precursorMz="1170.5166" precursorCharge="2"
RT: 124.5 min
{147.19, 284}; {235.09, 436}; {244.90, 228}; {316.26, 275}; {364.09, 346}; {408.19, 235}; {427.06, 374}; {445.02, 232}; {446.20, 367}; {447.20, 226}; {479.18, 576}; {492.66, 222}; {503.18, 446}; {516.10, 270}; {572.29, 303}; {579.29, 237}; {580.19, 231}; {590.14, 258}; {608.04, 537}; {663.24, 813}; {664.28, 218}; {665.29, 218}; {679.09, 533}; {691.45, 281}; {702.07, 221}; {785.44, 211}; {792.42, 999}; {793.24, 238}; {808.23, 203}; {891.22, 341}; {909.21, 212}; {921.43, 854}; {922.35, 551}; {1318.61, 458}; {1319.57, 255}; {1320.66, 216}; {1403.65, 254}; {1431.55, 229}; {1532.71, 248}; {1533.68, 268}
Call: M[Dioxidation]AEDEAETIGNLIEEC[Carbamidomethyl]GGLEK
Confidence in the match: 90%
Modified residues: dioxidation on M1 and carbamidomethylation on C16; Theoretical neutral mass: 2339.0145 Da; Error: +1.8 ppm; Matched intensity: 70%
Fragment assignments: 147.19 is y1; 235.09 is b2; 364.09 is b3; 446.20 is y4; 479.18 is b4; 503.18 is y5; 590.14 is b5-H2O; 608.04 is b5; 663.24 is y6; 664.28 is y6 iso1; 679.09 is b6; 792.42 is y7; 793.24 is y7 iso1; 808.23 is b7; 891.22 is b8-H2O; 909.21 is b8; 921.43 is y8; 922.35 is y8 iso1; 1318.61 is y12; 1319.57 is y12 iso1; 1431.55 is y13; 1532.71 is y14; 1533.68 is y14 iso1

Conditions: Protein digestion was performed with trypsin. Fragmented using HCD. Expect fragment mass errors of up to 0.5 m/z.